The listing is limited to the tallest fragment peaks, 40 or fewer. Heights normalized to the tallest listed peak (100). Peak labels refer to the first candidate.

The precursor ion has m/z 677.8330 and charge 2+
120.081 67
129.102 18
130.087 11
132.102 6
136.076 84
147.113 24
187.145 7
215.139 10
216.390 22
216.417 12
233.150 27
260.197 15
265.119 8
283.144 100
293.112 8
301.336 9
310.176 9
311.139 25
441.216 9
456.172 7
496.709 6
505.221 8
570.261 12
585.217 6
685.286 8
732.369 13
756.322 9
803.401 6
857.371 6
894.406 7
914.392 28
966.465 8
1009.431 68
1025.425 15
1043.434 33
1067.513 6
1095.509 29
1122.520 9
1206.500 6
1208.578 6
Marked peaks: {"y1 +I": 132.102, "y2 +T": 233.150, "b8": 894.406, "b9 +D": 1009.431, "b9++": 505.221, "b10 +I": 1122.520, "y2-H2O": 215.139, "b9-NH3++": 496.709, "immonium Y": 136.076}
Possible peptides: {"YRNSSNTADITI": "good, 90%"}
Modifications: none
Chemical formula: C56H91N17O22
Calculated mass: 1353.6525 Da
Precursor error: -0.7 ppm
Share of listed intensity explained: 29%
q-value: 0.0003
From protein: Cell cycle control protein 50A (Tmem30a, Q8VEK0)
Protein's organism: Mus musculus
Stretches of unproven order: Y1-A8
Probable second peptide in the scan: FYEGTADEMYK [z=2] - y1 147.113, y2 310.176, b2 311.139, y3 441.216, y4 570.261, y5 685.286, y6 756.322, y7 857.371, y8 914.392, y9 1043.434, y10 1206.500

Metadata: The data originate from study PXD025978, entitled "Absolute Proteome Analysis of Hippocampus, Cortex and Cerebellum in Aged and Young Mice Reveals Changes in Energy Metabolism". The sample was sourced from Mus musculus. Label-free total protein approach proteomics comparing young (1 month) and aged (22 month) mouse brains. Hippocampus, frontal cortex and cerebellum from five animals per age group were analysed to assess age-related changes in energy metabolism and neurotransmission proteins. Sample details: strain: C57BL/10J; extract: SDS lysate, MED FASP LysC and trypsin digest. Enzyme: trypsin. Peptides were fragmented with HCD and the spectra were recorded on Q Exactive HF.